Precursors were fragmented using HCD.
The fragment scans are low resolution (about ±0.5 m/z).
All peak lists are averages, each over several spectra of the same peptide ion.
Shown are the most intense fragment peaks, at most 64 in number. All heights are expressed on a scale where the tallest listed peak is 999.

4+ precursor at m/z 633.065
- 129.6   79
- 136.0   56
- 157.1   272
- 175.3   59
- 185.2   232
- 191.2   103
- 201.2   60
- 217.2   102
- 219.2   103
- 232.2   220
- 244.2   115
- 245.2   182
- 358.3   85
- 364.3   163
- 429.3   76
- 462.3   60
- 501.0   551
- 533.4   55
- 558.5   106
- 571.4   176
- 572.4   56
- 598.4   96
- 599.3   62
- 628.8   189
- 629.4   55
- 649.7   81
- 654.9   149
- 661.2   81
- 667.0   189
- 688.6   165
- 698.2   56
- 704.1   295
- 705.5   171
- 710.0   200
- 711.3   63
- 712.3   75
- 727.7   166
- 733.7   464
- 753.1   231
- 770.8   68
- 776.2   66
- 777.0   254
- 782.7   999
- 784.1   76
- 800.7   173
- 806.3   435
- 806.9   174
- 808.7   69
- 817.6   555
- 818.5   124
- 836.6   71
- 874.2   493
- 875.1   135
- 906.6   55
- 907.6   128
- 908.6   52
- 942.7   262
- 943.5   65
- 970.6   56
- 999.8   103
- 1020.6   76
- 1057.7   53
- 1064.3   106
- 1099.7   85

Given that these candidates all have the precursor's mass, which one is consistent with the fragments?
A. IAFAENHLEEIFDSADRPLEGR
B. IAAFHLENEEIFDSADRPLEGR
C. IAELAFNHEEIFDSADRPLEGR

Best fit: A
Matched b and y ions: 23 for A, 17 for B and 16 for C.

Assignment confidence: 0.99
Peak identities: 175.3 = y1, 232.2 = y2, 571.4 = y5, 364.3 = y6^2+, 501.0 = y9^2+, 558.5 = y10^2+, 688.6 = y12^2+, 753.1 = y13^2+, 817.6 = y14^2+, 874.2 = y15^2+, 942.7 = y16^2+, 999.8 = y17^2+, 667.0 = y17^3+, 1064.3 = y18^2+, 710.0 = y18^3+, 1099.7 = y19^2+, 733.7 = y19^3+, 782.7 = y20^3+, 806.3 = y21^3+, 185.2 = b2, 629.4 = b6-NH3, 157.1 = y1-H2O or a2, 572.4 = y5 isotope